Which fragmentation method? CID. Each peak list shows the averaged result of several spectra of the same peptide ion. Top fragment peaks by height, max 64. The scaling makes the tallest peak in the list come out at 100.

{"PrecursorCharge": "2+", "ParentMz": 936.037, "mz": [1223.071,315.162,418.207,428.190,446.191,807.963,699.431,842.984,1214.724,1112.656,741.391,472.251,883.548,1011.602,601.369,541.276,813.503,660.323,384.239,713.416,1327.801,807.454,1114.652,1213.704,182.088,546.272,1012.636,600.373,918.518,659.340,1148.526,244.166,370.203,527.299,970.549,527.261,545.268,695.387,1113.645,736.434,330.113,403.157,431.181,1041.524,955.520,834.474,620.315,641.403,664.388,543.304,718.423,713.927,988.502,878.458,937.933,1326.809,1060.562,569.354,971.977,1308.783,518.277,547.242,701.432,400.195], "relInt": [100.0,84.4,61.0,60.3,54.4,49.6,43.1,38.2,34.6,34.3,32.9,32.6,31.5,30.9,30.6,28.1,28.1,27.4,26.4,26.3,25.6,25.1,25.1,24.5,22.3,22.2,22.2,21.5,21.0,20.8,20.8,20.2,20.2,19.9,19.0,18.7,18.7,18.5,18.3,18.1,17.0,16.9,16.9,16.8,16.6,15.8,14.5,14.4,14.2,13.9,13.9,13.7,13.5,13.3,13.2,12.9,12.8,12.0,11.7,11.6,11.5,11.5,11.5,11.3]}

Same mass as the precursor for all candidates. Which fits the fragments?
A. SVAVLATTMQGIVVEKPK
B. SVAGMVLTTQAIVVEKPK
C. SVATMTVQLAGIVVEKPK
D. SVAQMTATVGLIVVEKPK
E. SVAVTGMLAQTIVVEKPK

Best fit: B
Looking at matched b and y ions, we get 5 for A, 15 for B, 5 for C, 5 for D and 6 for E.

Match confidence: 0.99
Peaks accounted for:
  315.16 b4
  418.21 a5
  428.19 b5-H2O
  446.19 b5
  699.43 y6
  842.98 y16 2+
  1214.72 y11 iso1
  1112.66 y10
  741.39 b8-H2O
  883.55 y8
  1011.60 y9
  713.42 y13 2+
  807.45 y15 2+
  1114.65 y10 iso2
  1213.70 y11
  600.37 y5
  244.17 y2
  527.26 b6-H2O
  545.27 b6
  1113.65 y10 iso1
  1041.52 b11-H2O
  834.47 y16-NH3 2+
  713.93 y13 2+ iso1
  988.50 b10
  1326.81 y12
  1308.78 y12-H2O